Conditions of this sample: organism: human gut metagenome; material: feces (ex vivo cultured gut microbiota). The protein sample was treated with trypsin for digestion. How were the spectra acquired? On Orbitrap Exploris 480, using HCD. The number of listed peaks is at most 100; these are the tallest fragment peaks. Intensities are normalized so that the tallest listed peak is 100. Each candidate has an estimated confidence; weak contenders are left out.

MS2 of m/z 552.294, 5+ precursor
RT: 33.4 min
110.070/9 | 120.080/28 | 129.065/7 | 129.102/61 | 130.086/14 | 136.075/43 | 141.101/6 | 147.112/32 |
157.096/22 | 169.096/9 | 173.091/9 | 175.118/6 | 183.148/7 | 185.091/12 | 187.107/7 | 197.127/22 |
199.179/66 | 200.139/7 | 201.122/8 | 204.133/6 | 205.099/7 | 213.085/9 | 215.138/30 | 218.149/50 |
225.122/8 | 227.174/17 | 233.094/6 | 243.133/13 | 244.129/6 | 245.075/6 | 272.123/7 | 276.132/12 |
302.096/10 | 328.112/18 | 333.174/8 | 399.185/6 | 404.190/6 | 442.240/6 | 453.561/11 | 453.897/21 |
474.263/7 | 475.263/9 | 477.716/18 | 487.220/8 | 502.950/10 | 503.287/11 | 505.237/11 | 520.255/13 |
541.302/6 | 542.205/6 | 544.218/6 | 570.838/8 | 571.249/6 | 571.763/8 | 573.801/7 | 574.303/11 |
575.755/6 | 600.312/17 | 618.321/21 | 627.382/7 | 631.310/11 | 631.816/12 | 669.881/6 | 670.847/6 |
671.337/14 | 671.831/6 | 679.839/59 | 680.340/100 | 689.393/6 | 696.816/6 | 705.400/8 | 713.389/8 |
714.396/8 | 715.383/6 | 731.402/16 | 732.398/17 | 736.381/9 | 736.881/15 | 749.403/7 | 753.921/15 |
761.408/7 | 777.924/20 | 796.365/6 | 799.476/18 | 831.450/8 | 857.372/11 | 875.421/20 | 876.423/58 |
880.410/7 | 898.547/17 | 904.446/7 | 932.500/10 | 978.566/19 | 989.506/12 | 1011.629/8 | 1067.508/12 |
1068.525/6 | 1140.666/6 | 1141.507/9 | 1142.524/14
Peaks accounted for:
- y1, 147.11
- y2, 204.13
- y4, 442.24
- y5, 541.30
- y9, 978.57
- y12²⁺, 669.88
- y13²⁺, 705.40
- y14²⁺, 753.92
- y14³⁺, 502.95
- b8, 857.37
- b9²⁺, 477.72
- b10, 1067.51
- y1-H2O, 129.10
- y1-NH3, 130.09
- y2-NH3, 187.11
- H immonium, 110.07
- Y immonium, 136.08
- y14³⁺ isotope, 503.29
Assignment: YGEGAHIEPLPSPAMTKPNLLVTHGK
Confidence: high
Modifications: none | Elemental formula: C124H197N33O36S | Monoisotopic mass: 2756.4320 Da | Bond coverage: 11 of 25 | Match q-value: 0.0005 | Measured neutral mass: 2756.434 Da
Another precursor seems to contribute: FQQTLILPDDVDKDKIDAK (4+, m/z 551.30): y2 218.15, b2 276.13, y3 333.17, b3 404.19, b4 505.24, b5 618.32, b6 731.40, y8 932.50